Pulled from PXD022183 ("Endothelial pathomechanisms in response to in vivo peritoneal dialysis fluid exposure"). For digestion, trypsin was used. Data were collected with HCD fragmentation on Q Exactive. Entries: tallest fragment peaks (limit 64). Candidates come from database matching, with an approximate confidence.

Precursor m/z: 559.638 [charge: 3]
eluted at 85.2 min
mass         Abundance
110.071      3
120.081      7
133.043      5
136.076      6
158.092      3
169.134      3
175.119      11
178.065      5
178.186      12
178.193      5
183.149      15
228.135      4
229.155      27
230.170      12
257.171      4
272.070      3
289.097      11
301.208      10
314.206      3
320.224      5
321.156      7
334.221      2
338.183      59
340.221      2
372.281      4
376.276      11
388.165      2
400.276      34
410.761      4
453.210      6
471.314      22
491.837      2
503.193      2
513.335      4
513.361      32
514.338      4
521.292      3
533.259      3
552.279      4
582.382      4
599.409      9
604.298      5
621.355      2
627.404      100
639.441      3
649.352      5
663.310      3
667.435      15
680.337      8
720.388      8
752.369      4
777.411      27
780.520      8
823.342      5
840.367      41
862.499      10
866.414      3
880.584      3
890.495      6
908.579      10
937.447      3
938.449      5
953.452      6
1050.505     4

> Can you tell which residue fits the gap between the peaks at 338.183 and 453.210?
Difference 115.027, in line with aspartate (D) (residue mass 115.027).

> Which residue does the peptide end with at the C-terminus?
Arginine, R.

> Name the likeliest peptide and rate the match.
1. (+229.16)-AVLNPLC(+57.02)QVDYR (confidence 99%)

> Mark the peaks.
imm. C(cam) at 133.043 | imm. Y at 136.076 | y1-17 at 158.092 | y1 at 175.119 | internal LN at 228.135 | whole tag at 230.170 | internal C(+57.02)Q at 289.097 | b1 at 301.208 | y2-17 at 321.156 | y2 at 338.183 | a2 at 372.281 | internal C(+57.02)QV at 388.165 | b2 at 400.276 | y3 at 453.210 | internal C(+57.02)QVD at 503.193 | b3 at 513.361 | y4 at 552.279 | a4 at 599.409 | b4 at 627.404 | y5-17 at 663.310 | y5 at 680.337 | y6-17 at 823.342 | y6 at 840.367 | y7 at 953.452 | y8 at 1050.505

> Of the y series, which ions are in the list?
y1, y2, y3, y4, y5, y6, y7 and y8.

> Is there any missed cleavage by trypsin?
Missed sites: 0.

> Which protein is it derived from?
Protein transport protein Sec23A (SEC23A, Q15436), residues 68 to 79 (shared; other genes: 1).